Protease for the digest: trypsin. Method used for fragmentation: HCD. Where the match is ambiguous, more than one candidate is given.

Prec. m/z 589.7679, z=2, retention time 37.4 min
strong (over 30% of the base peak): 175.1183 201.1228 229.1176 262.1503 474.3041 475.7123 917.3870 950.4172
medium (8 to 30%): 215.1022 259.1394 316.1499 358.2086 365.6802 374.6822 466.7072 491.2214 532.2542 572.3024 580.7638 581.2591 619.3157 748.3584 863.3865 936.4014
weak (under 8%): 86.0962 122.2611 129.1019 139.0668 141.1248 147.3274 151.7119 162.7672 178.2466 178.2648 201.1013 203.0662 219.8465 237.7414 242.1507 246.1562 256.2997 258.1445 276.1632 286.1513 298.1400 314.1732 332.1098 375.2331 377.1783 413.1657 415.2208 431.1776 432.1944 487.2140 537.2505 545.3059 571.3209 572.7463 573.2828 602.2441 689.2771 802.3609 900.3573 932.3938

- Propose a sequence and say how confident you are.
  N[Deamidated]LSDEKNDSR - 99%

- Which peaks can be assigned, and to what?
  262.1503 y2
201.1228 a2
475.7123 y8^2+
950.4172 y8
917.3870 b8
229.1176 b2
175.1183 y1
532.2542 y9^2+
581.2591 precursor-NH3^2+
863.3865 y7
619.3157 y5
748.3584 y6
491.2214 y4
580.7638 precursor-H2O^2+
466.7072 y8-H2O^2+
365.6802 y6-H2O^2+
374.6822 y6^2+
316.1499 b3
432.1944 y7^2+
431.1776 b4
487.2140 internal-DEKN
377.1783 y3
802.3609 b7
203.0662 internal-SD
298.1400 b3-H2O
413.1657 b4-H2O
900.3573 b8-NH3
332.1098 internal-SDE
258.1445 internal-EK
86.0962 L/I immonium